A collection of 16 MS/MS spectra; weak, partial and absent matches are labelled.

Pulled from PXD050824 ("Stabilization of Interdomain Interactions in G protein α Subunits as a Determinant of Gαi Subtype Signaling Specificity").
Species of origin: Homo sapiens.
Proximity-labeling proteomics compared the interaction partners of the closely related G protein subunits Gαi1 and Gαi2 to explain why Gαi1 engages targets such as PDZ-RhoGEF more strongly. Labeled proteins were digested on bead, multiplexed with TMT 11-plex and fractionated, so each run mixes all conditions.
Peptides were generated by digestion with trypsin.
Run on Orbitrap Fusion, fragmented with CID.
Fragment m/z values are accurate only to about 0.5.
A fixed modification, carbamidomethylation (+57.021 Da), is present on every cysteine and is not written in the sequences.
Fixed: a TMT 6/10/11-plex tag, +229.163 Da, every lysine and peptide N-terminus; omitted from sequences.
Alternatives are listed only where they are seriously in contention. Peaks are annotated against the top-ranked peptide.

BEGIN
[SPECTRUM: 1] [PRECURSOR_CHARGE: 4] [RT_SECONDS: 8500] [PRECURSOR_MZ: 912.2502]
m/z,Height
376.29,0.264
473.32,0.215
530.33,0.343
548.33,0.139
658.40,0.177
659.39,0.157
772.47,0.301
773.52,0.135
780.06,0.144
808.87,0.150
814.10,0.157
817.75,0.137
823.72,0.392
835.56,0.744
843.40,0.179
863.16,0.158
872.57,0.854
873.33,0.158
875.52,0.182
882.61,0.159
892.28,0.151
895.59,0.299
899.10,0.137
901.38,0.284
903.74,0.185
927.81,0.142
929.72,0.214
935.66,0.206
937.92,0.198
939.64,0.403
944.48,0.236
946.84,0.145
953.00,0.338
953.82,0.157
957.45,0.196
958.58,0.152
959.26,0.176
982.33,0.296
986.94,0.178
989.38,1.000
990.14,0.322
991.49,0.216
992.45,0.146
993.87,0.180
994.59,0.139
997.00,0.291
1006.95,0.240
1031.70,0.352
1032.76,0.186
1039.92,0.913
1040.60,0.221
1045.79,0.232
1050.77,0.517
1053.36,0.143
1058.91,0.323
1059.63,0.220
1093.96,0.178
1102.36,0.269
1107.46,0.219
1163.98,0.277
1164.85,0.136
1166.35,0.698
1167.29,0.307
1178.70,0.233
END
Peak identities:
376.29 → y1
473.32 → y2
530.33 → y3
658.40 → y4
772.47 → y5
843.40 → y6
944.48 → y7
1031.70 → y8
1178.70 → y9
835.56 → y13++
957.45 → y15++
875.52 → b7
989.38 → b14++
1045.79 → b15++
1102.36 → b16++
1166.35 → b17++
823.72 → b18+++
872.57 → b19+++
1039.92 → b24+++
1058.91 → b25+++
773.52 → y5 13C
1032.76 → y8 13C
Possible identities:
1. ALTVGGFIEEEKEDLLQHFSTANQGPK - firm

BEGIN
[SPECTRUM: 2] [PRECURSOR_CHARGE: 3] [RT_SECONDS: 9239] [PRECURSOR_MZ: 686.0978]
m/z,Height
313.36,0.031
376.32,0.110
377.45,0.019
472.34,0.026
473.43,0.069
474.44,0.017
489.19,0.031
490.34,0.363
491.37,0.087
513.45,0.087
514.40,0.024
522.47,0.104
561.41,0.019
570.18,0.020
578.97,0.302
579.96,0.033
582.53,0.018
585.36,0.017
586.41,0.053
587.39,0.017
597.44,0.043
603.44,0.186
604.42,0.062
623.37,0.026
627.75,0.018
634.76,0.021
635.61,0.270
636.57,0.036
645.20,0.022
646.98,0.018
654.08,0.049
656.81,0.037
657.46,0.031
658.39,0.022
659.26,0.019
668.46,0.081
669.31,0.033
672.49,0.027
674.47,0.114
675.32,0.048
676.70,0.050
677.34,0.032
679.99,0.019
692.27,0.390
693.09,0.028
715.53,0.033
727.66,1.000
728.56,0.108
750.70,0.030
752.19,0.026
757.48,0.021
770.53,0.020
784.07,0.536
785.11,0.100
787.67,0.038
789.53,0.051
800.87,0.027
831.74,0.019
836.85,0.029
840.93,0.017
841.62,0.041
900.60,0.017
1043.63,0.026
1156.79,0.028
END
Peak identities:
376.32 → y1
490.34 → y2
603.44 → y3
674.47 → y4
787.67 → y5
900.60 → y6
757.48 → b5
1043.63 → b8
522.47 → b8++
1156.79 → b9
578.97 → b9++
635.61 → b10++
692.27 → b11++
727.66 → b12++
784.07 → b13++
472.34 → y2-H2O
586.41 → y3-NH3
657.46 → y4-NH3
770.53 → y5-NH3
513.45 → b8-H2O++
377.45 → y1 13C
491.37 → y2 13C
587.39 → y3-NH3 13C
604.42 → y3 13C
675.32 → y4 13C
Possible identities:
1. LSDLVNTAILIALNK - firm

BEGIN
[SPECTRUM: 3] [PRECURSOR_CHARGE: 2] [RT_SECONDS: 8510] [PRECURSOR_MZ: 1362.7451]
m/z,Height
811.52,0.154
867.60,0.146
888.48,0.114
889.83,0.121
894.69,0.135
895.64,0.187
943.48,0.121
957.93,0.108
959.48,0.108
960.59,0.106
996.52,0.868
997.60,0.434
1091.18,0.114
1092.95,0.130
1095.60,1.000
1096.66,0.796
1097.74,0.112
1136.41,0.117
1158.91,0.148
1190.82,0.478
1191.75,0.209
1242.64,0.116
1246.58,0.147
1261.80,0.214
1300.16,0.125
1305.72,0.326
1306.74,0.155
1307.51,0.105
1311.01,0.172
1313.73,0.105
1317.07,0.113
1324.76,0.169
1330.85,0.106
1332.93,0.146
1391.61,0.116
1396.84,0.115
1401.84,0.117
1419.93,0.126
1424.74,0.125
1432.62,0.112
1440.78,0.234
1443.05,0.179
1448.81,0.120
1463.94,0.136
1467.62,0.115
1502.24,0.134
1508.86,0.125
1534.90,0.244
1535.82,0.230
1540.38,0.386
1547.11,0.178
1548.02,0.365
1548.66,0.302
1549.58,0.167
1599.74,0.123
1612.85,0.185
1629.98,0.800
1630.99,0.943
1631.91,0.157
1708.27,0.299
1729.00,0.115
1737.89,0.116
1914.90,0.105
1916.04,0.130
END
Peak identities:
888.48 → y7
959.48 → y8
1190.82 → y11
1629.98 → y15
1729.00 → y16
867.60 → b5
996.52 → b6
1095.60 → b7
1534.90 → b11
1612.85 → y15-NH3
1737.89 → a14
1305.72 → y12 or b9
1401.84 → b10-H2O or y13-H2O
1419.93 → b10 or y13
997.60 → b6 13C
1096.66 → b7 13C
1191.75 → y11 13C
1535.82 → b11 13C
1630.99 → y15 13C
Possible identities:
1. EFLTFEVPLNDSGSAGLGVSVK - good

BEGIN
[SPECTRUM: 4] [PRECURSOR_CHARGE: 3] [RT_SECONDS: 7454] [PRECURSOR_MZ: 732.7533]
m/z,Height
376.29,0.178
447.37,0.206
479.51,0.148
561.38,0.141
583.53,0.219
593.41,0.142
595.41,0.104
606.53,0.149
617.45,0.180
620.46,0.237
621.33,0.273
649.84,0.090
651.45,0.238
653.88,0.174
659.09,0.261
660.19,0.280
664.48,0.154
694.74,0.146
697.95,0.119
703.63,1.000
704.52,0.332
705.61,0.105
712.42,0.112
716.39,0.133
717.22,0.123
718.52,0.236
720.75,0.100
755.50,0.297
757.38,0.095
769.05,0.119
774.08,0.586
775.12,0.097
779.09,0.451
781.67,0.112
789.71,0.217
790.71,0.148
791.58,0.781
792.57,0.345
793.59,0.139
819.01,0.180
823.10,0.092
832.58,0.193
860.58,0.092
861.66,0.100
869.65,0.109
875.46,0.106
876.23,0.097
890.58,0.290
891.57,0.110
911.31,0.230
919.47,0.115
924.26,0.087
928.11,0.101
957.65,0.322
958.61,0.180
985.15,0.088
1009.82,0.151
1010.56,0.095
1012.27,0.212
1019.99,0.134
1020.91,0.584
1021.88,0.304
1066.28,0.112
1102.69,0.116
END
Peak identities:
376.29 → y1
447.37 → y2
617.45 → y4
718.52 → y5
860.58 → y7
957.65 → y8
479.51 → y8++
653.88 → y11++
703.63 → y12++
791.58 → b5
890.58 → b6
1102.69 → b8
620.46 → b9++
819.01 → b14++
875.46 → b15++
911.31 → b16++
792.57 → b5 13C
891.57 → b6 13C
958.61 → y8 13C
Possible identities:
1. VFSLDVPDHPAATGLAK - firm

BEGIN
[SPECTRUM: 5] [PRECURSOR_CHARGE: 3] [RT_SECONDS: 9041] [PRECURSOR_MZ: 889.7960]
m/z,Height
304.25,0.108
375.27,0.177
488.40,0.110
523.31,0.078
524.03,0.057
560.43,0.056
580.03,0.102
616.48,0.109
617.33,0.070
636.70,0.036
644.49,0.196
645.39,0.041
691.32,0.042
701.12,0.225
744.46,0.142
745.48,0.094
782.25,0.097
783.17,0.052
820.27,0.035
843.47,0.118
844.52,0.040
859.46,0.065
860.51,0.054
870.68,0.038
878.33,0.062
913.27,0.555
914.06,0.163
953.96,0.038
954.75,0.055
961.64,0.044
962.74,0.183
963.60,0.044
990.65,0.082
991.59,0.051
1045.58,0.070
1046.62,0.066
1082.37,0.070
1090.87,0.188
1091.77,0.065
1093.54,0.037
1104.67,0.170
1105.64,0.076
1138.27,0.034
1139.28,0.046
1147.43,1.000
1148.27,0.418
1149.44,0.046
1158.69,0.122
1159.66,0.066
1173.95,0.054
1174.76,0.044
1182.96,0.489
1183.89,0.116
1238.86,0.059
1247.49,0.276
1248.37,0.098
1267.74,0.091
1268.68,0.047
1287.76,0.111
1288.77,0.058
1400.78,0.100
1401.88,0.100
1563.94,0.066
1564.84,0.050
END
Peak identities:
304.25 → y2
375.27 → y3
488.40 → y4
616.48 → y5
744.46 → y6
843.47 → y7
990.65 → y8
1104.67 → y9
1267.74 → y10
560.43 → b4
859.46 → b7
1045.58 → b8
1158.69 → b9
580.03 → b9++
1287.76 → b10
644.49 → b10++
1400.78 → b11
701.12 → b11++
1563.94 → b12
782.25 → b12++
913.27 → b14++
962.74 → b15++
1090.87 → b17++
1147.43 → b18++
1182.96 → b19++
1247.49 → b20++
1138.27 → b18-H2O++
844.52 → y7 13C
991.59 → y8 13C
1105.64 → y9 13C
1159.66 → b9 13C
1268.68 → y10 13C
1288.77 → b10 13C
1401.88 → b11 13C
1564.84 → b12 13C
Possible identities:
1. SGSVANNWIEIYNFVQQLAER - firm

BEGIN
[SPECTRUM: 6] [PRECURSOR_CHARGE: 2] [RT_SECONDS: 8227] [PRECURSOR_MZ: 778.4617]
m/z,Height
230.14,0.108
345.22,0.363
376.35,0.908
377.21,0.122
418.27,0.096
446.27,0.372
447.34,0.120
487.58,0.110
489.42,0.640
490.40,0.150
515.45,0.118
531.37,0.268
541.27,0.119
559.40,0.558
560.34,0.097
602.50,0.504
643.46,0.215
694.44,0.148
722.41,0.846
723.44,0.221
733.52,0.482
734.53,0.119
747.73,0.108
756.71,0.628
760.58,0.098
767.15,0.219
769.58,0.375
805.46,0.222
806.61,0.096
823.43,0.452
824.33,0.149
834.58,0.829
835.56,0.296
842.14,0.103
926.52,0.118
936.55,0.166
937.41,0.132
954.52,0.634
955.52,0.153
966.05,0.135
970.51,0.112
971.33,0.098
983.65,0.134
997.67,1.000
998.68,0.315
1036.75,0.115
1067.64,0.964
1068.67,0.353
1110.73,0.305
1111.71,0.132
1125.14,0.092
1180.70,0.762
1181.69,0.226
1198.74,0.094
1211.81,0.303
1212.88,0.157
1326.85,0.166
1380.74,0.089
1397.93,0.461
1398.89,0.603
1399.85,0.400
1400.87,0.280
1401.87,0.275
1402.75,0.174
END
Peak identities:
376.35 → y1
489.42 → y2
602.50 → y3
733.52 → y4
834.58 → y5
997.67 → y6
1110.73 → y7
1211.81 → y8
345.22 → b1
446.27 → b2
559.40 → b3
722.41 → b4
823.43 → b5
954.52 → b6
1067.64 → b7
1180.70 → b8
805.46 → b5-H2O
936.55 → b6-H2O
418.27 → a2
531.37 → a3
694.44 → a4
926.52 → a6
769.58 → parent-H2O++
377.21 → y1 13C
447.34 → b2 13C
490.40 → y2 13C
560.34 → b3 13C
723.44 → b4 13C
734.53 → y4 13C
806.61 → b5-H2O 13C
824.33 → b5 13C
835.56 → y5 13C
955.52 → b6 13C
998.68 → y6 13C
1068.67 → b7 13C
1111.71 → y7 13C
1181.69 → b8 13C
1212.88 → y8 13C
Possible identities:
1. DTLYTMLIK - firm

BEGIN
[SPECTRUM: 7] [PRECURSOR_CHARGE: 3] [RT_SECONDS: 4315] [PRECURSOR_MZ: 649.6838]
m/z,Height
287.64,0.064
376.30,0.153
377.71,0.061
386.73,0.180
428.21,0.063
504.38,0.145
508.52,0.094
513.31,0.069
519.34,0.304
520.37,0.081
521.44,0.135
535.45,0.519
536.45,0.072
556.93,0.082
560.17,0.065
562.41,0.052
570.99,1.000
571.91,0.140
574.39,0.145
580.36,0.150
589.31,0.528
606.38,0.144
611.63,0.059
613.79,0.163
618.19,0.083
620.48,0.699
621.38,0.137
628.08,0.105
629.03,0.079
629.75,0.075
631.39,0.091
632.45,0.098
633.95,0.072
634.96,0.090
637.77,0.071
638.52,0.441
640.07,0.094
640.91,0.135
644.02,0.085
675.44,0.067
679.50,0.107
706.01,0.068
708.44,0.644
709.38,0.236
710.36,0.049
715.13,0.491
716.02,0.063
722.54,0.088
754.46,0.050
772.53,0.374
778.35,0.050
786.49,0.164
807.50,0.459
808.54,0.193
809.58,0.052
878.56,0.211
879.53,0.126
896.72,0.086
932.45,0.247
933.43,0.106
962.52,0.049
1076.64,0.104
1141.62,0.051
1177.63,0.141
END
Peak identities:
376.30 → y1
504.38 → y2
708.44 → y4
807.50 → y5
878.56 → y6
508.52 → y7++
715.13 → y11++
772.53 → y12++
519.34 → b3
606.38 → b4
932.45 → b7
535.45 → b8++
570.99 → b9++
620.48 → b10++
722.54 → b12++
706.01 → y11-H2O++
640.07 → b11-H2O++
675.44 → a5
786.49 → b13++ or b6-H2O
644.02 → parent-H2O+++
520.37 → b3 13C
709.38 → y4 13C
808.54 → y5 13C
879.53 → y6 13C
933.43 → b7 13C
Possible identities:
1. SSDSPTQHAVGFQK - firm

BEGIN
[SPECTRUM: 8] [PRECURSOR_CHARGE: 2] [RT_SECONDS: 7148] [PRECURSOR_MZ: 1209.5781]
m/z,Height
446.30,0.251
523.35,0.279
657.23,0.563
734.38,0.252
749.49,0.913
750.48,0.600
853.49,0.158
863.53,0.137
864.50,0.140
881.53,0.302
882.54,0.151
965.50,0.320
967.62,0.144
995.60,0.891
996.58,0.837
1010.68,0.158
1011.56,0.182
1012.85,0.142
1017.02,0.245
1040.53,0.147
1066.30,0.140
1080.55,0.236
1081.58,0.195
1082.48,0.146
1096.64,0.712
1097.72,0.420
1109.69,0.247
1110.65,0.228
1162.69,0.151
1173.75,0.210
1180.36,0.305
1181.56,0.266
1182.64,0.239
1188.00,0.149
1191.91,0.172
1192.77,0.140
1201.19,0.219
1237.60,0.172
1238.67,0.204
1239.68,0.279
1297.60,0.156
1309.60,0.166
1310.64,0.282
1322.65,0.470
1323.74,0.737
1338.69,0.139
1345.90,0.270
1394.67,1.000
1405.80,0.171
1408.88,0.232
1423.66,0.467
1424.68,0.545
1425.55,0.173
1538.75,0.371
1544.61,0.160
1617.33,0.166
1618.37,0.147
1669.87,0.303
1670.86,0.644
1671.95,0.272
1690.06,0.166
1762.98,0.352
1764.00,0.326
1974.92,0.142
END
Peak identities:
523.35 → y2
749.49 → y4
965.50 → y6
1096.64 → y7
1423.66 → y10
734.38 → b5
881.53 → b6
995.60 → b7
1322.65 → b10
1669.87 → b13
1309.60 → y9-NH3
863.53 → b6-H2O
864.50 → b6-NH3
853.49 → a6
967.62 → a7
882.54 → b6 13C
1097.72 → y7 13C
Possible identities:
1. SQSTTFNPDDMSEPEFK - good

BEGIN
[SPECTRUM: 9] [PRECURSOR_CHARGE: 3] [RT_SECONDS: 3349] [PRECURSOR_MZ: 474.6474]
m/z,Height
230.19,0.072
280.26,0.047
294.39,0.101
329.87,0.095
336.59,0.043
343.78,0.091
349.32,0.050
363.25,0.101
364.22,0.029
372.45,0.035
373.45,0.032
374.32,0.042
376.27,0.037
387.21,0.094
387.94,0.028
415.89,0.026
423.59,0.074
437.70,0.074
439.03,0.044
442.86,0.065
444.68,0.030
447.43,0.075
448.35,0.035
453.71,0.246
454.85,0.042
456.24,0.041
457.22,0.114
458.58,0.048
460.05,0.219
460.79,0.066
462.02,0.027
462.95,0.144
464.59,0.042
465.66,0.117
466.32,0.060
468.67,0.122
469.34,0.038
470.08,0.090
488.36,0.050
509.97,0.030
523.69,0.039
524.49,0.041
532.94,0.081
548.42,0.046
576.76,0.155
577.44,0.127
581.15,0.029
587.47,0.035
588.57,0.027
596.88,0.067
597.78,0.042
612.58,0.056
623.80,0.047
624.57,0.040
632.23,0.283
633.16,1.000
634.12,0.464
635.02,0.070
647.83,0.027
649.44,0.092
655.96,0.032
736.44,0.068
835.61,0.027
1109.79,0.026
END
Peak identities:
376.27 → y1
447.43 → y2
548.42 → y3
649.44 → y4
736.44 → y5
835.61 → y6
587.47 → b1
294.39 → b1++
343.78 → b2++
387.21 → b3++
488.36 → b5++
468.67 → parent-H2O+++
Possible identities:
1. KVSTTAK - firm

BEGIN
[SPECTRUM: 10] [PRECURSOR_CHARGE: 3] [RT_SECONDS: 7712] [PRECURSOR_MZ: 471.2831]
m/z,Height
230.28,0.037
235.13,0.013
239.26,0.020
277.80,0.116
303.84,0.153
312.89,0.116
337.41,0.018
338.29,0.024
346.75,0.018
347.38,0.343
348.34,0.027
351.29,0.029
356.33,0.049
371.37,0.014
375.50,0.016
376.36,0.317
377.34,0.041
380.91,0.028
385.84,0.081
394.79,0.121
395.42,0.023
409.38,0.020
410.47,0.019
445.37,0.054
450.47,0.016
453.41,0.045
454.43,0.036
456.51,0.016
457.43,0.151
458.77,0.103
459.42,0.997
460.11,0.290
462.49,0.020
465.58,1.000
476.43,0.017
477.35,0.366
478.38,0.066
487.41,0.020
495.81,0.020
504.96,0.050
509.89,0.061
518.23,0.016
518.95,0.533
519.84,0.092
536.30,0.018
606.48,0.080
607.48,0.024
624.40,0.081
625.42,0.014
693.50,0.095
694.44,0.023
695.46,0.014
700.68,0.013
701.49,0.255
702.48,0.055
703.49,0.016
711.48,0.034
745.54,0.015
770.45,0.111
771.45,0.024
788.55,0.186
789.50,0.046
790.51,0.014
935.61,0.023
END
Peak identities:
376.36 → y1
477.35 → y2
239.26 → y2++
624.40 → y3
312.89 → y3++
711.48 → y4
356.33 → y4++
457.43 → b2
277.80 → b3++
701.49 → b4
351.29 → b4++
788.55 → b5
394.79 → b5++
935.61 → b6
518.95 → b7++
606.48 → y3-H2O
693.50 → y4-H2O
347.38 → y4-H2O++
770.45 → b5-H2O
385.84 → b5-H2O++
509.89 → b7-H2O++
459.42 → b6-H2O++ or y2-H2O
465.58 → parent-H2O+++
377.34 → y1 13C
625.42 → y3 13C
702.48 → b4 13C
789.50 → b5 13C
Possible identities:
1. NLPFSFTK - firm

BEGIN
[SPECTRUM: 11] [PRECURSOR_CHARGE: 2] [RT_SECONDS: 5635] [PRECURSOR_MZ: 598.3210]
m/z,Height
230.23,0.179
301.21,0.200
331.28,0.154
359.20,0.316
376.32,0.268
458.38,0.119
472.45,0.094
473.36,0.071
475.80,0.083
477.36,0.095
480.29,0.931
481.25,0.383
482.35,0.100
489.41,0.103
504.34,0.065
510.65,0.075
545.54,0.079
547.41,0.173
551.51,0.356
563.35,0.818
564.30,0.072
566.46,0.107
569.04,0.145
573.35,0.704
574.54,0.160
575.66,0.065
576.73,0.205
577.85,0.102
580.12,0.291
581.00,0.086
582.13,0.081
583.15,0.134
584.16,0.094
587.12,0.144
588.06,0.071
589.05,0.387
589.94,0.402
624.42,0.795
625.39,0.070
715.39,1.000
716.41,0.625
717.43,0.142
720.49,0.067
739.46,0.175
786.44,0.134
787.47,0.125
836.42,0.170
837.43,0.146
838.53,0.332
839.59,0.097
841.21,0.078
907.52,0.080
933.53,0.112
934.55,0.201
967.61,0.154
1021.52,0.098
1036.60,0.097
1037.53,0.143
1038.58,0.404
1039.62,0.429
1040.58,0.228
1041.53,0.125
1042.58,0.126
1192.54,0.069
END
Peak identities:
573.35 → y5
934.55 → b6
1021.52 → b7
458.38 → b2-H2O or y4-H2O
589.05 → parent-H2O++
574.54 → y5 13C
Possible identities:
1. MDFPTISR - fair
2. ELQDAFSR isolated at M+1 - speculative
Another sequence also explains some of the peaks.

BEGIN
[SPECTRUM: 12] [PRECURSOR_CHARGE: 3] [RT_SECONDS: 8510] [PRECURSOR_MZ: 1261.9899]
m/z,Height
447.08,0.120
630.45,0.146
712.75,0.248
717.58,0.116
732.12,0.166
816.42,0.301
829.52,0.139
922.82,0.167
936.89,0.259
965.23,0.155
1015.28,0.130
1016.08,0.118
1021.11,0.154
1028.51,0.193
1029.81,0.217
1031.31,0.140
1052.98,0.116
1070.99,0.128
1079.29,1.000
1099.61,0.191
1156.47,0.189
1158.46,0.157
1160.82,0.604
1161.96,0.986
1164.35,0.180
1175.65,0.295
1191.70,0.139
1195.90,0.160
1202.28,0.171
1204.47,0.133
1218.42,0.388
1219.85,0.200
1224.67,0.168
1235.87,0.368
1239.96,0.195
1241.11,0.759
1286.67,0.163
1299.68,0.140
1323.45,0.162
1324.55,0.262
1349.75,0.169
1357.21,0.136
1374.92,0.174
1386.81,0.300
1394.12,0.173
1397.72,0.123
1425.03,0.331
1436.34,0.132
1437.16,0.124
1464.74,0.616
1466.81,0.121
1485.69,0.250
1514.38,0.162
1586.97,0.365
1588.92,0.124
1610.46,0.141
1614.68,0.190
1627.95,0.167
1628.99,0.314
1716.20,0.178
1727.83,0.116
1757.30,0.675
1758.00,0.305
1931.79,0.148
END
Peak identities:
816.42 → y7
1464.74 → y13
1627.95 → y14
1070.99 → y18++
1099.61 → y19++
829.52 → b3
712.75 → b9++
1586.97 → b10
936.89 → b13++
1029.81 → b14++
1079.29 → b15++
1160.82 → b16++
1614.68 → b24++
1757.30 → b27++
Possible identities:
1. EKIPIIVGDYGPMWVYPTSTFDCVVADPR - good

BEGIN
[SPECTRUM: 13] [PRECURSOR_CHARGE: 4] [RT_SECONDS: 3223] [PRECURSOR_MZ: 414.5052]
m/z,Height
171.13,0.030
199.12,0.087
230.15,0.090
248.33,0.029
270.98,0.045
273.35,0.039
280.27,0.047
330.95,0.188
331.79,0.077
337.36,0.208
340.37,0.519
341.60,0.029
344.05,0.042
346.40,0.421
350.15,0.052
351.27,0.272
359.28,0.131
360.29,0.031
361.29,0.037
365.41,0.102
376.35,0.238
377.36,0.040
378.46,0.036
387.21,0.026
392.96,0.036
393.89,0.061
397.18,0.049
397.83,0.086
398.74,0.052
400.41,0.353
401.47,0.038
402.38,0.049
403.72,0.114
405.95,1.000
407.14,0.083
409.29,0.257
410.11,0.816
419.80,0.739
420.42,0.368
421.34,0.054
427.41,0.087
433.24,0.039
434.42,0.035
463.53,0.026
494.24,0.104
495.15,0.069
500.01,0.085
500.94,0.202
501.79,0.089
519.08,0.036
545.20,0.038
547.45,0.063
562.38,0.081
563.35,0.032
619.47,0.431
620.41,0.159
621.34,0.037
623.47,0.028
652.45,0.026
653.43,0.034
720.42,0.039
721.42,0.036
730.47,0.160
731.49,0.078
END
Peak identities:
376.35 → y1
562.38 → y2
619.47 → y3
720.42 → y4
409.29 → y5++
351.27 → b2++
419.80 → b3++
346.40 → b5+++
547.45 → b6++
365.41 → b6+++
427.41 → b7+++
410.11 → parent-H2O++++
377.36 → y1 13C
563.35 → y2 13C
620.41 → y3 13C
Possible identities:
1. NKHPTGWK - firm

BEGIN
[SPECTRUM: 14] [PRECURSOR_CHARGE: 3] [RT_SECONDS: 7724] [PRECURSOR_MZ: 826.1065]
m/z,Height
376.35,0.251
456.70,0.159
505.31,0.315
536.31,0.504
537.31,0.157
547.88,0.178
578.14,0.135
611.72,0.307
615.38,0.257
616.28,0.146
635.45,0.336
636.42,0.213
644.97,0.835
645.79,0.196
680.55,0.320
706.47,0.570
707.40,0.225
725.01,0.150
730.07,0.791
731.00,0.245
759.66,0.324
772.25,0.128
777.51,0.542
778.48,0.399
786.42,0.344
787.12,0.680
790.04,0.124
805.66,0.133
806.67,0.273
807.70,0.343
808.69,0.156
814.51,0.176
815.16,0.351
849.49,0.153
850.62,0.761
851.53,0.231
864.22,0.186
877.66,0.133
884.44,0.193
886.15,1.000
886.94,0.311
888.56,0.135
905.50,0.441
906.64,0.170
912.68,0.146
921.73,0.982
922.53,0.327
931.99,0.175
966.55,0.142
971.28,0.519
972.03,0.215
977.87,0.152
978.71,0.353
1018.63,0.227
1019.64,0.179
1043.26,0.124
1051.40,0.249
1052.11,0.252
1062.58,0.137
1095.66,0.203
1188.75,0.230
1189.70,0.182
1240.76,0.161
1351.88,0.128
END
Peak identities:
376.35 → y1
536.31 → y2
635.45 → y3
706.47 → y4
777.51 → y5
905.50 → y6
1018.63 → y7
1188.75 → y9
615.38 → b3
456.70 → b6++
644.97 → b10++
680.55 → b11++
730.07 → b12++
786.42 → b13++
850.62 → b14++
886.15 → b15++
921.73 → b16++
971.28 → b17++
1051.40 → b18++
888.56 → y6-NH3
912.68 → b16-H2O++ or b6
537.31 → y2 13C
707.40 → y4 13C
906.64 → y6 13C
1019.64 → y7 13C
1189.70 → y9 13C
Possible identities:
1. NRDAPEGGFDAVLQAAVCK - firm

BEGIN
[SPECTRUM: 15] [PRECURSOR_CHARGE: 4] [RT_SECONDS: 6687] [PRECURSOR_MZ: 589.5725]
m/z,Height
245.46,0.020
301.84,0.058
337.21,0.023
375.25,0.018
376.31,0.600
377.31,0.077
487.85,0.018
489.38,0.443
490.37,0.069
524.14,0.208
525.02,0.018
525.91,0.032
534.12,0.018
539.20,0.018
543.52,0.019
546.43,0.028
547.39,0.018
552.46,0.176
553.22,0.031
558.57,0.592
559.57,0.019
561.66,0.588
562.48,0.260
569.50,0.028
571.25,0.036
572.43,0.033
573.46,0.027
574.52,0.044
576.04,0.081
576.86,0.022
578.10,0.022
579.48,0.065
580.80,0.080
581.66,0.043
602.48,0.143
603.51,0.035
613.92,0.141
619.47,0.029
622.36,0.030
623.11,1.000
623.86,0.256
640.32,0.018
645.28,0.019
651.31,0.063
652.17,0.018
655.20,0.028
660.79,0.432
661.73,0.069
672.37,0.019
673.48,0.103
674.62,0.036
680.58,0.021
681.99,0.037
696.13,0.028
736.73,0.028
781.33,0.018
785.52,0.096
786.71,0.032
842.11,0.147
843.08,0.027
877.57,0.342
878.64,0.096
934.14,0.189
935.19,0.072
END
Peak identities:
376.31 → y1
489.38 → y2
673.48 → y4
785.52 → b12++
524.14 → b12+++
842.11 → b13++
561.66 → b13+++
877.57 → b14++
934.14 → b15++
623.11 → b15+++
660.79 → b16+++
602.48 → y3 or b9++
377.31 → y1 13C
490.37 → y2 13C
674.62 → y4 13C
Possible identities:
1. DYSADTLAHHNDIALLK - firm

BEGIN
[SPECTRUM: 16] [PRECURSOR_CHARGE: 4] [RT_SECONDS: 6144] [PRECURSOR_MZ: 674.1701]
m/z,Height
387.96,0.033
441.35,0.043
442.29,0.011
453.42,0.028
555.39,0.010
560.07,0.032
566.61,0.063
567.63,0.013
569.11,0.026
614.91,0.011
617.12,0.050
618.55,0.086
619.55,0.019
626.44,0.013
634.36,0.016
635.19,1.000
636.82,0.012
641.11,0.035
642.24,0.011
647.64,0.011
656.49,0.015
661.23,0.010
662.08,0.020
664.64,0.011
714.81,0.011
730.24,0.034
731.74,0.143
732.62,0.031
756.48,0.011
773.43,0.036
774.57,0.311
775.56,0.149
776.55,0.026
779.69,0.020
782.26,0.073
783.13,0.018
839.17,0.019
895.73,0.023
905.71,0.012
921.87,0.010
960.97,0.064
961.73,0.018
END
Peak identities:
774.57 → y5
387.96 → y5++
566.61 → y6++
617.12 → y7++
779.69 → y10++
569.11 → b10++
618.55 → b11++
731.74 → b13++
782.26 → b14++
775.56 → y5 13C
Possible identities:
1. HLAGSASPSVVLITKPTTVK - good